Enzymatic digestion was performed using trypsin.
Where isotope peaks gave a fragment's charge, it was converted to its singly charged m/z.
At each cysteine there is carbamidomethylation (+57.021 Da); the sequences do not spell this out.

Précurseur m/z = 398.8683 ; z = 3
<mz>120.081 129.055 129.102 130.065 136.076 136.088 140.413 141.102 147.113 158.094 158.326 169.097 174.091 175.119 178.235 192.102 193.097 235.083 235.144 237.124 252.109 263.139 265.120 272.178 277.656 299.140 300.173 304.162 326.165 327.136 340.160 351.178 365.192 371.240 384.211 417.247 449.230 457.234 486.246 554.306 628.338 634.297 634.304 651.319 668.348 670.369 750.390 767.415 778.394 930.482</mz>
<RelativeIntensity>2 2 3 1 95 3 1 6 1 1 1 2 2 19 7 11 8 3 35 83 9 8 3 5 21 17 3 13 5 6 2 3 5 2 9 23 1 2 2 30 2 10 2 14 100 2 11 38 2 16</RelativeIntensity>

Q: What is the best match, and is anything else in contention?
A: TYYVNHIER (confidence 0.99)

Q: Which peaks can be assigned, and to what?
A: 136.076 -> imm(Y), 158.094 -> y1-NH3, 175.119 -> y1, 235.144 -> int YV-CO, 237.124 -> a2, 252.109 -> int NH, 263.139 -> int YV, 265.120 -> b2, 277.656 -> y4²⁺, 299.140 -> int YY-CO, 304.162 -> y2, 326.165 -> y5-NH3²⁺, 327.136 -> int YY, 351.178 -> int VNH, 365.192 -> int NHI, 384.211 -> y6²⁺, 417.247 -> y3, 457.234 -> y7-NH3²⁺, 554.306 -> y4, 651.319 -> y5-NH3, 668.348 -> y5, 750.390 -> y6-NH3, 767.415 -> y6, 930.482 -> y7

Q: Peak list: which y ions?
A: y1, y2, y3, y4, y5, y6 and y7.

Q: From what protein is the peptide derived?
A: HECT-type E3 ubiquitin transferase (LOC118265741, A0A9R0DQN0, Spodoptera frugiperda), residues 272 to 280 (shared; other genes: 1).